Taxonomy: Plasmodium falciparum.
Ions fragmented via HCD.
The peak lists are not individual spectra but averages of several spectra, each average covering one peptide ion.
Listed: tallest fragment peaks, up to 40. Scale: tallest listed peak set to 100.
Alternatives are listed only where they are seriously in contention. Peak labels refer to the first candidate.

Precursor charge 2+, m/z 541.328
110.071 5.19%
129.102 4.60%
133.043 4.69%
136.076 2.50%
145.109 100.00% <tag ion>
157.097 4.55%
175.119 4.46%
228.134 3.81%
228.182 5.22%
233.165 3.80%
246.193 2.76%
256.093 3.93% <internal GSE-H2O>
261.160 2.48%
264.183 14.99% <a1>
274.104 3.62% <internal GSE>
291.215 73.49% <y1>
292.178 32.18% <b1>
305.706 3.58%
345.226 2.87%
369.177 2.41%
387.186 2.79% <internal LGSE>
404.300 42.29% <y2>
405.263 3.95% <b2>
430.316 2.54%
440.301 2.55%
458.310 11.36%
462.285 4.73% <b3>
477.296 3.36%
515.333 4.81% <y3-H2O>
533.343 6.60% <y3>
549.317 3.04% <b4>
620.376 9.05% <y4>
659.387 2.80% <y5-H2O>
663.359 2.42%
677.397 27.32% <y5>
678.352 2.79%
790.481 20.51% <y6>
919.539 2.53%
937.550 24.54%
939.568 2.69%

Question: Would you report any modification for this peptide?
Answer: Yes, namely an iTRAQ 4-plex tag on the N-terminus and an iTRAQ 4-plex tag on K7.

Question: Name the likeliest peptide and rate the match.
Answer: [iTRAQ4plex]-FLGSELK[iTRAQ4plex], probability 0.99

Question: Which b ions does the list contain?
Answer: b1, b2, b3 and b4.

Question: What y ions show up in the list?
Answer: y1, y2, y3, y4, y5 and y6.